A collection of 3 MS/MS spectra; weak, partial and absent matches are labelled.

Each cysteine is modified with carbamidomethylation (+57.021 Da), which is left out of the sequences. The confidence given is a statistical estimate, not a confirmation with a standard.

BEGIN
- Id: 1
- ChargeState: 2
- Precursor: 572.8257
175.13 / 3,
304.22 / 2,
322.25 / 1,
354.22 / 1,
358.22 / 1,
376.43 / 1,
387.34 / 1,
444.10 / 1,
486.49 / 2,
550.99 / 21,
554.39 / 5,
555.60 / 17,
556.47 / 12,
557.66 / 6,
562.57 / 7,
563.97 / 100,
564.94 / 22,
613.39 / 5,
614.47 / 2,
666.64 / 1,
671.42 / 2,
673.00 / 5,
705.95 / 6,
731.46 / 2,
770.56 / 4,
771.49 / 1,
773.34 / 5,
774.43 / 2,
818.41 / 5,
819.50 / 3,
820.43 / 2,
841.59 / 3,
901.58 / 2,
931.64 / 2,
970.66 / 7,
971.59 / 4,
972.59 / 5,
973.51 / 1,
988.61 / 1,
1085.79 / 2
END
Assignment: ATANQKKVER
Match probability: 0.99
Other candidates: none found
Calculated mass: 1143.6360 Da; Precursor error: +0.7 ppm; Explained intensity: 48%; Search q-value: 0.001; Order not fixed by the main ion series: A1-T2, Q5-V8
Matched peaks: p-H2O²⁺ 563.97 | b9 970.66 | y8 972.59 | y6-NH3 770.56 | b9 iso1 971.59 | y1 175.13 | b8 841.59 | y7 901.58 | y2 304.22 | y6-NH3 iso1 771.49 | y8 iso1 973.51 | b4 358.22

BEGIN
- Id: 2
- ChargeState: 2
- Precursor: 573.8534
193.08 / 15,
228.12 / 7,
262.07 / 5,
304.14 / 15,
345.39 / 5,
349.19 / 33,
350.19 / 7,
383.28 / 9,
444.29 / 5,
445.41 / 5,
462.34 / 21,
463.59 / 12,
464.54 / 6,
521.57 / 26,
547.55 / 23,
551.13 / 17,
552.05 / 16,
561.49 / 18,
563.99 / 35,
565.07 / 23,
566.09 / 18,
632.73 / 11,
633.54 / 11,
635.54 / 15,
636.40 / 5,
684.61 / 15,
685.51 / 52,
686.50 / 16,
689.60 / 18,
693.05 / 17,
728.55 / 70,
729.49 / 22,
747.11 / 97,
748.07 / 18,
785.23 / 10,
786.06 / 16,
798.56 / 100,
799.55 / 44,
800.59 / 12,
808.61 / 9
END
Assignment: TIKRSVISSR
Match probability: 0.45
Other candidates: TIKRSVLSSR 0.45
I/L variants: identical fragment masses.
Matched peaks, assuming the first: b7 798.56 | b6 685.51 | b7 iso1 799.55 | y3 349.19 | y4 462.34 | y5 561.49 | b6 iso1 686.50 | y3 iso1 350.19 | y2 262.07 | y4-H2O 444.29

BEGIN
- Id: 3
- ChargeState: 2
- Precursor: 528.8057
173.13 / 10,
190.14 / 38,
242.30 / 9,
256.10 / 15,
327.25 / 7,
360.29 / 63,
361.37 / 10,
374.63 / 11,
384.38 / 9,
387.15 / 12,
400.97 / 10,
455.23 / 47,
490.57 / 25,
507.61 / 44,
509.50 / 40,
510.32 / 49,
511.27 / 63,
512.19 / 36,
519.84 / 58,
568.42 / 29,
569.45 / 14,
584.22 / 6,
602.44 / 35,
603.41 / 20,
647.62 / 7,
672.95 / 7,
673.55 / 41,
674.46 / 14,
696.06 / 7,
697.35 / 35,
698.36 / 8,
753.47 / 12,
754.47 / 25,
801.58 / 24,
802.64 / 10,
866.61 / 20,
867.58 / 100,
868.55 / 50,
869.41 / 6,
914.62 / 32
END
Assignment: unassigned

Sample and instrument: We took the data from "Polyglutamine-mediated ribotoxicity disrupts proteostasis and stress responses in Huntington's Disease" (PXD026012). The study covers Homo sapiens and Mus musculus. Polysome or detergent-resistant aggregate proteins precipitated with methanol-chloroform, reduced, alkylated and trypsin digested in urea. Peptides were separated by nanoLC on a C18 EASY-Spray column and analysed by data-dependent MS/MS on a Q Exactive Plus or Orbitrap Elite. The protease used was trypsin. Fragment m/z values are accurate only to about 0.5.